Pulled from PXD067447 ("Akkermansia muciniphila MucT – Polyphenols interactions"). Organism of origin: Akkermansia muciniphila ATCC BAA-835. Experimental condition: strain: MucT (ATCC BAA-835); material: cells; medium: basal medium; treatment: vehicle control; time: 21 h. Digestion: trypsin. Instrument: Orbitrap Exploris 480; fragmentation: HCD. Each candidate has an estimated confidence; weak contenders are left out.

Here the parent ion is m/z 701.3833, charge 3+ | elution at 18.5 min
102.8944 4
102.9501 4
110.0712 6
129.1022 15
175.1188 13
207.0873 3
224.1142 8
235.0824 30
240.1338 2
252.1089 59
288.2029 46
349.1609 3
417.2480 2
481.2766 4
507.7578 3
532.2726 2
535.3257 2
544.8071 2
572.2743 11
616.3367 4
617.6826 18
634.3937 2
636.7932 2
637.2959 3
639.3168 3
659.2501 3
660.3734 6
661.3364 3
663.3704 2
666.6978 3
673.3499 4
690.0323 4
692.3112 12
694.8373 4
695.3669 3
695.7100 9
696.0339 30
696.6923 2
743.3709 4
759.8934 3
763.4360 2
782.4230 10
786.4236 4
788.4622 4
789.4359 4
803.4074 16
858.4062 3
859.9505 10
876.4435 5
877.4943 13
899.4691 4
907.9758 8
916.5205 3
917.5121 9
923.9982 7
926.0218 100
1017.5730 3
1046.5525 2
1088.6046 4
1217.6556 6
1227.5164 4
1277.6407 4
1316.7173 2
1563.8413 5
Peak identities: 175.1188 [y1]; 288.2029 [y2]; 532.2726 [y4]; 660.3734 [y5]; 788.4622 [y6]; 916.5205 [y7]; 1017.5730 [y8]; 1088.6046 [y9]; 544.8071 [y9++]; 1217.6556 [y10]; 1316.7173 [y11]; 877.4943 [y15++]; 926.0218 [y16++]; 617.6826 [y16+++]; 663.3704 [y17+++]; 252.1089 [b2]; 349.1609 [b3]; 786.4236 [b7]; 907.9758 [b16++]; 917.5121 [y16-NH3++]; 235.0824 [b2-NH3]; 224.1142 [a2]; 695.7100 [p-NH3+++]; 535.3257 [int. PPLNL]; 634.3937 [int. PPLNLV]; 110.0712 [immonium H]
Candidates, best first:
1. NHPPLNLVEATQKKEDIR | 0.99
PTMs: none; Formula: C91H152N28O29; Calculated monoisotopic mass: 2101.1280 Da; Mass error: +0.0 ppm; Share of listed intensity explained: 64%; Cleavages seen: 13 of 17; Organism: Akkermansia muciniphila; Observed mass: 2101.128 Da